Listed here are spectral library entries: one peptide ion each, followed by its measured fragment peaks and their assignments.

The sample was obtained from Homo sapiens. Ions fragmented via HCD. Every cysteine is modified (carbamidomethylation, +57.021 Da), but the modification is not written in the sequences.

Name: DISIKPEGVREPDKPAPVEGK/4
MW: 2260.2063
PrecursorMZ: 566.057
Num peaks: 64
129.10 63 y1-H2O+
130.09 4 y1-NH3+
136.08 2
141.10 12 int(PA-CO)
147.11 3 y1+
156.10 4
169.10 12 int(PA)
169.13 6 int(PV-CO)
173.13 10
183.11 4
186.12 5 y2-H2O+
187.11 2 y2-NH3+
193.10 2
197.13 5 int(PV)
201.12 100 a2+
204.13 31 y2+
226.12 2
229.12 20 b2+
231.10 2
242.19 4 int(IK)
265.15 2 y5++
294.18 6
298.14 12 b3-H2O+
315.17 9 y3-H2O+
316.15 10 b3+
326.17 6 int(PVE)
333.18 5 y3+
349.20 11 y7++
411.22 8 b4-H2O+
432.25 2 y4+
464.77 3
465.27 10
511.29 4 y5-H2O+
529.30 52 y5+
562.30 2
569.31 3
578.31 2 b16+++
595.32 2
600.34 9 y6+
654.33 1
665.35 2
668.87 4
678.36 5
678.71 6
697.39 28 y7+
703.41 2
718.87 5 b13++
753.41 2
782.42 2
782.92 8 b14++
783.42 8 b7+
825.49 2 y8+
826.48 2
844.44 3 y16-NH3++
852.95 8 y16++
853.46 10
866.95 2
880.43 6
881.42 6
912.45 2
915.47 1
929.53 2
1008.51 17
1176.60 2
Confidence in the match: confident, 99%

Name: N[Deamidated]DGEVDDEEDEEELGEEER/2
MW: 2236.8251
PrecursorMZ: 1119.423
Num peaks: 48
148.99 4
155.75 5
175.12 5 y1+
187.07 10 int(GE)
210.86 4
219.46 8
221.94 5
223.82 5
231.06 14 b2+
267.07 9
288.08 11 b3+
304.16 12 y2+
399.11 9 b4-H2O+
417.12 58 b4+
423.95 6
433.20 34 y3+
488.20 9 a5+
498.18 7 b5-H2O+
516.19 33 b5+
559.96 17
560.06 24
619.27 100 y5+
631.22 8 b6+
656.35 10
720.31 7
732.35 37 y6+
743.37 7
746.25 7 b7+
861.39 63 y7+
874.49 10
937.15 8
963.75 8
990.44 33 y8+
1004.12 9
1004.33 9 b9+
1136.50 10
1141.58 90
1160.58 9
1214.60 33
1234.51 57 y10+
1363.55 52 y11+
1474.58 11 y12-H2O+
1492.59 29 y12+
1568.96 9
1607.62 33 y13+
1705.63 13 y14-NH3+
1722.66 93 y14+
1821.72 29 y15+
Confidence in the match: confident, 99%

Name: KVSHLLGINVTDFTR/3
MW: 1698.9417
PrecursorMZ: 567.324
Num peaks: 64
110.07 5 H immonium
120.08 4 F immonium
129.10 18
143.12 12 int(LG-CO)
171.11 7 int(LG)
175.12 11 y1+
186.12 19 int(NV-CO)
214.12 6 int(NV)
217.08 4 int(TD)
225.10 8 int(SH)
228.14 4 int(IN)
251.15 3 int(HL)
259.14 4 y2-NH3+
269.18 3
276.17 5 y2+
283.18 7 b5++
285.16 5 int(GIN)
317.21 4
324.17 3 int(VSH)
325.72 8
338.18 8 int(SHL)
339.72 6 b6++
354.23 4
359.72 5 b7-NH3++
368.23 22 b7++
402.26 4
410.77 25
423.24 34 y3+
424.77 16 b8++
435.24 4 b4-NH3+
437.25 3 int(VSHL)
451.27 4 int(SHLL)
452.26 21 b4+
459.28 3
467.80 5
473.28 11 b9-NH3++
481.79 35 b9++
508.29 4
508.82 3
517.33 4
531.33 8 b10++
537.35 4 a5+
538.26 38 y4+
548.32 3 b5-NH3+
561.65 4 parent-NH3+++
565.35 15 b5+
622.38 3
639.31 100 y5+
678.43 9 b6+
707.46 3 a7+
718.43 4 b7-NH3+
735.45 26 b7+
738.38 28 y6+
748.36 5
820.54 3 a8+
835.39 7 y7-NH3+
848.54 15 b8+
852.42 42 y7+
863.39 9
945.55 3 b9-NH3+
962.58 16 b9+
1005.50 6 y9-NH3+
1022.53 15 y9+
1135.62 3 y10+
Confidence in the match: confident, 99%

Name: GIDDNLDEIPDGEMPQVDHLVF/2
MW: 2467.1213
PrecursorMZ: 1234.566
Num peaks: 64
343.16 3 int(DNL)
345.10 5 int(DDN)
358.16 3 int(LDE)
458.19 6 int(IDDN)
465.25 3 int(VDHL)
470.20 3
498.18 9 b5-NH3+
515.22 6 b5+
515.30 3 y4+
530.19 3 int(PDGEM)
573.21 5
577.27 3 int(PQVDH)
583.27 5
587.23 3
611.27 11 b6-NH3+
628.29 9 b6+
630.33 3 y5+
638.32 3
690.36 6 int(PQVDHL)
702.26 4
708.28 4
725.31 3 b7-H2O+
726.30 5 b7-NH3+
743.33 4 b7+
759.27 3
789.43 7
798.31 3
815.34 3
837.33 7
854.36 10 b8-H2O+
855.34 15 b8-NH3+
872.36 17 b8+
920.46 3
937.47 3 y8-NH3+
940.43 4
950.41 5
954.51 21 y8+
957.45 4 a9+
959.48 3
960.48 4
967.44 6 b9-H2O+
968.42 8 b9-NH3+
969.41 10
985.45 14 b9+
1008.50 5
1085.55 7 y9+
1106.46 8
1191.67 5
1208.62 5
1217.66 5
1219.54 15
1221.56 3
1240.57 3
1271.61 11 y11+
1318.61 19
1355.68 3
1386.64 3 y12+
1465.68 8 y13-H2O+
1470.70 5
1471.73 4
1483.69 100 y13+
1596.78 10 y14+
1725.83 4 y15+
1840.85 8 y16+
Confidence in the match: confident, 99%

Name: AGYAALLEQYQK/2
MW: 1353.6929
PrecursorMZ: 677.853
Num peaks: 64
147.11 39 y1+
157.13 16 int(AL-CO)
159.09 28
173.13 12
185.09 13
185.13 17 int(AL)
193.10 20
197.13 11
201.12 21
215.14 36 int(LE-CO)
235.11 19 int(YA)
242.19 13
243.13 31 int(LE)
258.14 28 y2-NH3+
260.20 13
272.17 12
275.17 16 y2+
292.13 87 b3+
294.18 26
306.14 13 int(YAA)
318.14 15
335.17 18 a4+
342.11 14
363.17 31 b4+
371.19 11 int(LEQ)
389.18 17
406.21 29 a5+
431.23 12
434.20 29 b5+
438.23 29 y3+
519.29 16 a6+
547.28 14 b6+
549.27 17 y4-NH3+
560.30 17
566.30 21 y4+
585.32 12
619.33 15
635.85 12
651.33 15
668.35 14
669.34 12 parent-NH3++
695.33 60 y5+
718.39 14
781.42 11
802.37 18
808.42 100 y6+
810.41 11
823.34 25
837.42 14
895.41 24
904.46 10
908.47 11
921.50 90 y7+
928.50 20
946.50 42
953.40 13
992.54 92 y8+
1056.55 16
1059.59 13
1063.58 49 y9+
1065.57 13
1084.53 11
1158.56 13
1173.64 15
Confidence in the match: confident, 99%

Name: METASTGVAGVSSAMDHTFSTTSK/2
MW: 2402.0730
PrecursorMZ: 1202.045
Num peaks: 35
110.07 5 H immonium
123.85 6
140.07 8
168.54 7
182.32 7
217.80 8
255.65 9
261.09 12 b2+
291.55 9
335.19 12 y3+
344.13 12 b3-H2O+
433.18 13 b4+
459.17 10
523.27 52 y5+
660.26 13 b7-H2O+
670.34 17 y6+
741.32 46 y14-NH3++
759.33 16 b8-H2O+
771.39 47 y7+
830.37 19 b9-H2O+
848.38 14 b9+
887.39 16 b10-H2O+
908.45 64 y8+
986.46 13 b11-H2O+
1023.47 16 y9+
1130.06 15
1137.51 13
1154.52 17 y10+
1381.62 16 y13-H2O+
1399.61 100 y13+
1555.72 80 y15+
1556.70 25
1626.72 69 y16+
1717.05 14
1782.82 22 y18+
Confidence in the match: confident, 98%